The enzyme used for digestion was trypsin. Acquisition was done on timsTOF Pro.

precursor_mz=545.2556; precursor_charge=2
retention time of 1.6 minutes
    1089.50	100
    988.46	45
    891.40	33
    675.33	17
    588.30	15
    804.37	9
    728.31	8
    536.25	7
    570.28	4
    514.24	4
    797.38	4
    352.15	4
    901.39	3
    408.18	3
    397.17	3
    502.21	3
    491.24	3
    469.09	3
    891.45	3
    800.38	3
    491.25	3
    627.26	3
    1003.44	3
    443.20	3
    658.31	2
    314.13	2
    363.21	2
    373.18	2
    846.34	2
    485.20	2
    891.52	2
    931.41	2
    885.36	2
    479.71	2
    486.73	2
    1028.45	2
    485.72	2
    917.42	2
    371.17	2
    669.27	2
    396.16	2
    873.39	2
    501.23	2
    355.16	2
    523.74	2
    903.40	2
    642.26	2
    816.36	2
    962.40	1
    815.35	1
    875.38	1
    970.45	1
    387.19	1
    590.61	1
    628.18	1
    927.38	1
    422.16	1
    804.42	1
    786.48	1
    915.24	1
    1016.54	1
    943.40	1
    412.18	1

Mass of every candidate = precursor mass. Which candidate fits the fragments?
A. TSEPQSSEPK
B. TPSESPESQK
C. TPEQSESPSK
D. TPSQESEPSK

B

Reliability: very strong
Annotated peaks: internal-PSE = 314.13; b4-H2O = 397.17; y9-H2O^2 = 485.72; y4 = 491.24; b5 = 502.21; p-H2O^2 = 536.25; y5-H2O = 570.28; y5 = 588.30; internal-PSESPE = 627.26; y6 = 675.33; b7 = 728.31; y7 = 804.37; b8 = 815.35; y8-H2O = 873.39; y8 = 891.40; b9 = 943.40; y9-H2O = 970.45; y9 = 988.46; p = 1089.50